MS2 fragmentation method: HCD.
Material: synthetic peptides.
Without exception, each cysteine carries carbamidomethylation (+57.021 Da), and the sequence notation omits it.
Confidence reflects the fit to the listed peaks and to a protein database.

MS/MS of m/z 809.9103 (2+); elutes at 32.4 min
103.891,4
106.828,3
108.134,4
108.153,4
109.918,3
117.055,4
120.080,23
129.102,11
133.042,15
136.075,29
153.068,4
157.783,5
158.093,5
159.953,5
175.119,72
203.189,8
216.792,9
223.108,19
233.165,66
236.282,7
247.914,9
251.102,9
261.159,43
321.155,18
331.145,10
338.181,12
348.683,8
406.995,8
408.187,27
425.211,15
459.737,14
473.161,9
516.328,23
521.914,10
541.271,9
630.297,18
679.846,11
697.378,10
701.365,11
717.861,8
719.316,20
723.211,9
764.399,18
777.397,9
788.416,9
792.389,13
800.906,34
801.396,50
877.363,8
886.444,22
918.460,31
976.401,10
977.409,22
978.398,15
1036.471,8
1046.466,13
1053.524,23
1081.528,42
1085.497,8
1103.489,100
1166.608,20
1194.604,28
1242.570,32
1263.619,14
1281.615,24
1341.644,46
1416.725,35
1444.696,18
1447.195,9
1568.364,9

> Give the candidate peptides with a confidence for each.
FIVRGCGQYISYR
ID confidence: 99%

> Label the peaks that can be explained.
175.119	y1
338.181	y2
425.211	y3
701.365	y5
886.444	y7
1046.466	y8
1103.489	y9
630.297	y10 2+
679.846	y11 2+
261.159	b2
516.328	b4
918.460	b8
459.737	b8 2+
1081.528	b9
541.271	b9 2+
1194.604	b10
1281.615	b11
1444.696	b12
158.093	y1-NH3
321.155	y2-NH3
408.187	y3-NH3
1085.497	y9-H2O
1242.570	y10-NH3
1341.644	y11-NH3
1263.619	b11-H2O
233.165	a2
1053.524	a9
1166.608	a10
800.906	parent-H2O 2+
801.396	parent-NH3 2+
223.108	internal SY-CO
251.102	internal SY
120.080	immonium F
133.042	immonium C(cam)
136.075	immonium Y

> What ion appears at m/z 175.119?
The peak at m/z 175.119 is the ion y1, which here means the last residue (R), charge 1+.

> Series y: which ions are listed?
y1, y2, y3, y5, y7, y8, y9, y10 and y11.

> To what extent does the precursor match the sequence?
Calculation gives m/z 809.9116, hence an error of -1.6 ppm.

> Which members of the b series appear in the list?
b2, b4, b8, b9, b10, b11 and b12.